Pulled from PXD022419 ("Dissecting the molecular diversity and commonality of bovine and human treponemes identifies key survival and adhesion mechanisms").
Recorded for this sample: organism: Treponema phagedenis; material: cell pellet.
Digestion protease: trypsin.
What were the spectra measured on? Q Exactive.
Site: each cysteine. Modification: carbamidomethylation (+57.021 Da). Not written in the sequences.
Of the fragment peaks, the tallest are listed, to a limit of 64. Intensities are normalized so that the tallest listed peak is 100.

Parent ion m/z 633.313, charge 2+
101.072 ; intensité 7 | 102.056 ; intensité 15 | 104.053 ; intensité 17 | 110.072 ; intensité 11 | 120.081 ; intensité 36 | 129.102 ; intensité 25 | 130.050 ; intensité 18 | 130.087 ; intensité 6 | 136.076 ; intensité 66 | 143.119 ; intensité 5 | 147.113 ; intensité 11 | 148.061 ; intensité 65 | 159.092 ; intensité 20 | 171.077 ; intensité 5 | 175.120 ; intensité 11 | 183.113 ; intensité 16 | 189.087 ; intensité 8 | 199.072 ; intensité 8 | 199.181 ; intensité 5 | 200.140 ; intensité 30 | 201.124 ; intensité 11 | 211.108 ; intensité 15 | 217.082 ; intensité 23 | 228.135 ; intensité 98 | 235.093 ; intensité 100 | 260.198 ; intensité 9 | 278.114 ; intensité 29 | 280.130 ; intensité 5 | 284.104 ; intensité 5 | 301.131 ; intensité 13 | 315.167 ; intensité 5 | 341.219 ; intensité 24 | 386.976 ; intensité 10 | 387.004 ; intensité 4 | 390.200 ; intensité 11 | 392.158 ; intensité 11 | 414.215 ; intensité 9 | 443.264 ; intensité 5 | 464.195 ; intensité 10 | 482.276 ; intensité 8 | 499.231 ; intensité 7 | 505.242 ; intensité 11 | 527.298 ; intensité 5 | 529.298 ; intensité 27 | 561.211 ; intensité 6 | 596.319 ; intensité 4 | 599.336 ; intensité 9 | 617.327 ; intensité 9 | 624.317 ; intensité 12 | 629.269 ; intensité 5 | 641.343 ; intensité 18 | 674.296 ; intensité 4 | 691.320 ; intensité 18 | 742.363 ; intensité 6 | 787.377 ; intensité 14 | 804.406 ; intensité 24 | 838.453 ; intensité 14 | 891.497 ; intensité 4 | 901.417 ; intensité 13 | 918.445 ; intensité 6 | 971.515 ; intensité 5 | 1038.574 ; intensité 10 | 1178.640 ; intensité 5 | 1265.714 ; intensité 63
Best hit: LNIWNYNISE
Conf.: 99%
Chemical formula: C58H84N14O18 | Bonds covered: 8 of 9 | From protein: Uncharacterized protein (TPHV1_10190, A0A0B7GSQ5) | Stretches of unproven order: L1-N2
Fragment ions: 102.056 (imm(E)) | 130.050 (y1-H2O) | 136.076 (imm(Y)) | 148.061 (y1) | 159.092 (imm(W)) | 183.113 (internal-IS-H2O) | 200.140 (a2) | 201.124 (internal-IS) | 211.108 (b2-NH3) | 217.082 (y2-H2O) | 228.135 (b2) | 235.093 (y2) | 278.114 (internal-NY) | 301.131 (internal-WN) | 315.167 (internal-NIS) | 341.219 (b3) | 392.158 (internal-NYN) | 414.215 (internal-NIW) | 464.195 (internal-WNY) | 505.242 (internal-NYNI) | 527.298 (b4) | 641.343 (b5) | 787.377 (b6-NH3) | 804.406 (b6) | 901.417 (b7-NH3) | 918.445 (b7)